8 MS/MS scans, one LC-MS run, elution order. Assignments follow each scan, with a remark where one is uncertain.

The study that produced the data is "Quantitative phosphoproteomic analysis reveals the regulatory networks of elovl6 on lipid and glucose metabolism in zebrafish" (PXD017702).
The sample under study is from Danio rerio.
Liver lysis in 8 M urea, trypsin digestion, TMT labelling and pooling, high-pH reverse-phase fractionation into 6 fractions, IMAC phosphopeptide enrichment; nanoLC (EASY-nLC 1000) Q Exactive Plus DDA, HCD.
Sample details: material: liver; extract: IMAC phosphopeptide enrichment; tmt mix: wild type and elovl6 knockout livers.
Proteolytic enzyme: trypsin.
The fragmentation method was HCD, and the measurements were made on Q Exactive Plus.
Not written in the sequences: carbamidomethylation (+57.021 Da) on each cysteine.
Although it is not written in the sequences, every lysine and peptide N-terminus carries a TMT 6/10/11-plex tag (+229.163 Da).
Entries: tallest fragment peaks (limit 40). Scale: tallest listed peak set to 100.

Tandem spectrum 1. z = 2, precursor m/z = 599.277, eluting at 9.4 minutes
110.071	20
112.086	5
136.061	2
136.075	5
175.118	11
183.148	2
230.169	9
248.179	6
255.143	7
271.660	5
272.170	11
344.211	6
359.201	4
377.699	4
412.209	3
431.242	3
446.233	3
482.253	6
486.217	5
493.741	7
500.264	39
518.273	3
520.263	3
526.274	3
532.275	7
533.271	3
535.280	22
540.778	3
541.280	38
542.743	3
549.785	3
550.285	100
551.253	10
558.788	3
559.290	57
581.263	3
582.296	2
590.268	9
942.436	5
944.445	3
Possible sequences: {"NSS[Phospho]PGSSPR": "80%", "NSSPGS[Phospho]SPR": "15%"}
Peak labels (first sequence): y1 (175.118); y2 (272.170); y3 (359.201); y4 (446.233); b1 (344.211); b2 (431.242); y2-NH3 (255.143); y6-H2O (582.296); b3-H3PO4 (500.264); parent-H3PO4^2+ (550.285); parent-H2O^2+ (590.268); R-NH3 immonium (112.086); intact tag (230.169)

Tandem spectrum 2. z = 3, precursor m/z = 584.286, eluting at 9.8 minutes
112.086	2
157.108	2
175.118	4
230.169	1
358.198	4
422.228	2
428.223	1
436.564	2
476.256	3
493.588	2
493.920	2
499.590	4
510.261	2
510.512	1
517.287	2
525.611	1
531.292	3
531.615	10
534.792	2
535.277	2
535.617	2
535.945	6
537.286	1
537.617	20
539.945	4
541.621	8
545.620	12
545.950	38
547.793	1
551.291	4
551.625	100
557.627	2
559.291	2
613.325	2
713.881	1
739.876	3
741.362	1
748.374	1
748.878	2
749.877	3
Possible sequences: {"EAERQPERPSS[Phospho]R": "55%", "EAERQPERPS[Phospho]SR": "45%"}
Peak labels (first sequence): y1 (175.118); b3 (559.291); b4^2+ (358.198); b5^2+ (422.228); b7^2+ (535.277); b8^2+ (613.325); y1-H2O (157.108); y4-H3PO4 (428.223); y9-H3PO4^2+ (547.793); b11-H3PO4^2+ (739.876); a3 (531.292); parent-H3PO4^3+ (551.625); R-NH3 immonium (112.086); intact tag (230.169)

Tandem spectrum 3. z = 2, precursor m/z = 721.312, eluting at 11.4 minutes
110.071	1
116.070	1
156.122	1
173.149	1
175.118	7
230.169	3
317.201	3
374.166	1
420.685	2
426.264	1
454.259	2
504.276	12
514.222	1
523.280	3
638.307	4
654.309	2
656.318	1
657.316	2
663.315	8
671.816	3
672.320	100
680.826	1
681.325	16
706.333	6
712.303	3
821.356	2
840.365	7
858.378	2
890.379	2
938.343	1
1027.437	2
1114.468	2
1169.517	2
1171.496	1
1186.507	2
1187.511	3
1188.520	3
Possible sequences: {"SHS[Phospho]DSDLSER": "99%"}
Mods: phosphorylation on S3; Elemental formula: C51[13C]4H90N16[15N]O26P; Matched intensity: 77%; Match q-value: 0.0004; Order not shown by the fragments: S5-D6, L7-E9
Peak labels: y1 (175.118); y4 (504.276); y6 (706.333); y7 (821.356); b1 (317.201); b2 (454.259); b6 (938.343); y3-NH3 (374.166); y8-H3PO4 (890.379); y9-H3PO4 (1027.437); y9-H3PO4^2+ (514.222); b3-H3PO4 (523.280); b4-H3PO4 (638.307); b6-H3PO4 (840.365); b6-H3PO4^2+ (420.685); b9-H3PO4 (1169.517); a2 (426.264); parent-H3PO4^2+ (672.320); parent-H2O^2+ (712.303); H immonium (110.071); intact tag (230.169)

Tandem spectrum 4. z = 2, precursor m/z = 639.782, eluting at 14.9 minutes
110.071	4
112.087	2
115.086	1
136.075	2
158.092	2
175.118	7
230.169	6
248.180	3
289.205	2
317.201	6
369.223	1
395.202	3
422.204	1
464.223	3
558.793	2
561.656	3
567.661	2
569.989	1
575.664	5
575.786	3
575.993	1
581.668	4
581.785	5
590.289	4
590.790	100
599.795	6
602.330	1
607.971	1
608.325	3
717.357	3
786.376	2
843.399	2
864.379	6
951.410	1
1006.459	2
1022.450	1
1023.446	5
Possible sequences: {"SPSTDS[Phospho]GYR": "99%"}
Mods: phosphorylation on S6; Elemental formula: C47[13C]4H81N13[15N]O22P; Matched intensity: 72%; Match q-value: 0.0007; Order not shown by the fragments: P2-T4, G7-Y8
Peak labels: y1 (175.118); y3 (395.202); b1 (317.201); b4 (602.330); b5 (717.357); y1-NH3 (158.092); y4-H3PO4 (464.223); y8-H3PO4 (864.379); b6-H3PO4 (786.376); b7-H3PO4 (843.399); b8-H3PO4 (1006.459); a1 (289.205); parent-H3PO4^2+ (590.790); R-NH3 immonium (112.087); Y immonium (136.075); intact tag (230.169)

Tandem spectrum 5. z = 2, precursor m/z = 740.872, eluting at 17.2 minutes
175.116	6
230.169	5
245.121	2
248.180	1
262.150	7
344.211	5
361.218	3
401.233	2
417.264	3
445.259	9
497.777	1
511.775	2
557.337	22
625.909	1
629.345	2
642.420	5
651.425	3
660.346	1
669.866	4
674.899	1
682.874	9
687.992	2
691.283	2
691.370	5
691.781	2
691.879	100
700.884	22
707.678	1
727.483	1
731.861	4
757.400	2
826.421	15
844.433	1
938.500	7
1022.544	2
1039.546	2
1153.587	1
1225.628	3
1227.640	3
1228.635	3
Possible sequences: {"NTPSQS[Phospho]PVVSR": "99%"}
Mods: phosphorylation on S6; Elemental formula: C56[13C]4H103N17[15N]O23P; Matched intensity: 71%; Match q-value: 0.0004; Order not shown by the fragments: P3-S4, P7-V8
Peak labels: y1 (175.116); y2 (262.150); y3 (361.218); y5 (557.337); b1 (344.211); b2 (445.259); b4 (629.345); b5 (757.400); y2-NH3 (245.121); y9-H3PO4 (938.500); y10-H3PO4 (1039.546); b6-H3PO4 (826.421); b8-H3PO4 (1022.544); a2 (417.264); parent-H3PO4^2+ (691.879); parent-H2O^2+ (731.861); intact tag (230.169)

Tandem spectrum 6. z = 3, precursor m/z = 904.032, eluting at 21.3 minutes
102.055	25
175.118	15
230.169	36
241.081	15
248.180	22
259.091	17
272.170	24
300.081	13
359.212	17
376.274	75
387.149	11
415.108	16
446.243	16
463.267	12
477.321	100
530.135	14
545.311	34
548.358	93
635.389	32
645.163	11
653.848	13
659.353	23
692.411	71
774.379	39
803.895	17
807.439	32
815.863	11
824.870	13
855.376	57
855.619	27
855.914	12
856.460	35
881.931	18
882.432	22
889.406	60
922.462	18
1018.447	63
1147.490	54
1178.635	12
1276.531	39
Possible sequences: {"ESVNDDEEEDS[Phospho]DDDDGSATK": "99%"}
Mods: phosphorylation on S11; Elemental formula: C97[13C]8H163N24[15N]2O55P; Matched intensity: 70%; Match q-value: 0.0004; Order not shown by the fragments: D10-D13
Peak labels: y1 (376.274); y2 (477.321); y3 (548.358); y4 (635.389); y5 (692.411); y6 (807.439); y7 (922.462); b1 (359.212); b2 (446.243); b3 (545.311); b4 (659.353); b5 (774.379); b6 (889.406); b7 (1018.447); b8 (1147.490); b9 (1276.531); internal EE-H2O (241.081); internal EE (259.091); E immonium (102.055); intact tag (230.169)

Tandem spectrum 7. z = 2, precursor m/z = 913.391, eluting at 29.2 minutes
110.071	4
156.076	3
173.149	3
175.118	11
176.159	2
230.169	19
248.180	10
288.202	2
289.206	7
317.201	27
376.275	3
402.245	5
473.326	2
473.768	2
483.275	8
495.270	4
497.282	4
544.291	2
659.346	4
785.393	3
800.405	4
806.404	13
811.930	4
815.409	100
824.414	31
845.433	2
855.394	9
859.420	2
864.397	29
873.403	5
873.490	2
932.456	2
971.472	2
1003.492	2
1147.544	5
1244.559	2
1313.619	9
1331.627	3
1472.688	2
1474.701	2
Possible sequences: {"SPS[Phospho]GSAFGS[Phospho]QENLR": "60%", "S[Phospho]PSGSAFGS[Phospho]QENLR": "35%"}
Peak labels (first sequence): y1 (175.118); y2 (288.202); y3 (402.245); y5 (659.346); b1 (317.201); y7-H3PO4 (785.393); y8-H3PO4 (932.456); y9-H3PO4 (1003.492); y11-H3PO4 (1147.544); b3-H3PO4 (483.275); b7-H3PO4 (845.433); a1 (289.206); parent-H3PO4^2+ (864.397); intact tag (230.169)

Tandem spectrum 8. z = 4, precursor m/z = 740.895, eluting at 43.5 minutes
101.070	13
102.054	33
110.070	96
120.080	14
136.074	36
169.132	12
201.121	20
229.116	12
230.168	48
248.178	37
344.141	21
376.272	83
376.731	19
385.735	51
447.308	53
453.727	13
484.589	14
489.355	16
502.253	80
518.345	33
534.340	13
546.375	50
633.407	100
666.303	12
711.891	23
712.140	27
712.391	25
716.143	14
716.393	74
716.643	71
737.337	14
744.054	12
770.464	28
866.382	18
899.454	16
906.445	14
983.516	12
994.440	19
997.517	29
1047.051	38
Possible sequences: {"FCEAEQYLS[Phospho]KTPVVHSGLK": "60%", "FCEAEQYLSKT[Phospho]PVVHSGLK": "40%"}
Peak labels (first sequence): y1 (376.272); y2 (489.355); y3 (546.375); y4 (633.407); y5 (770.464); y5^2+ (385.735); b3 (666.303); b4 (737.337); b5 (866.382); b6 (994.440); y5-H2O^2+ (376.731); b11-H3PO4^2+ (899.454); b13-H3PO4^2+ (997.517); b14-H3PO4^2+ (1047.051); parent-H3PO4^4+ (716.393); Q immonium (101.070); E immonium (102.054); H immonium (110.070); F immonium (120.080); Y immonium (136.074); intact tag (230.168); parent-H3PO4^4+ isotope (716.643)